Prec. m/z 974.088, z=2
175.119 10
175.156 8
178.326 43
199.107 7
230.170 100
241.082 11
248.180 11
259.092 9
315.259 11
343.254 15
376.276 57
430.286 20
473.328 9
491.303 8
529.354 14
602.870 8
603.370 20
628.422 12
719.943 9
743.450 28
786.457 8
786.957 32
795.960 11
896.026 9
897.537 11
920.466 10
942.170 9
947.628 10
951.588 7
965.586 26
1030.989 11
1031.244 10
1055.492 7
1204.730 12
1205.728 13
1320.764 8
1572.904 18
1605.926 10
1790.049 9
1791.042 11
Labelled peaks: 376.276: y1, 491.303: y2, 947.628: y4, 1204.730: y6, 602.870: y6++, 343.254: b1, 430.286: b2, 529.354: b3, 628.422: b4, 743.450: b5, 786.457: b10++, 719.943: b9-H2O++, 315.259: a1, 230.170: intact tag, 1205.728: y6 iso1
Top hit: (tmt)-LSVVDQEK(tmt)VDK(tmt) (99%)
Calculated monoisotopic mass: 1946.1657 Da; Backbone bonds with an ion: 8 of 10; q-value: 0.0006; Source protein: Beta-enolase (Eno3, P21550); Position in protein: 82-92; Organism: Mus musculus; Precursor neutral mass: 1946.161 Da; Order not shown by the fragments: Q6-E7, K8-V9

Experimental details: The sample comes from Mus musculus. The peptides come from proteins digested with trypsin. Note that the instrument was Orbitrap Fusion Lumos.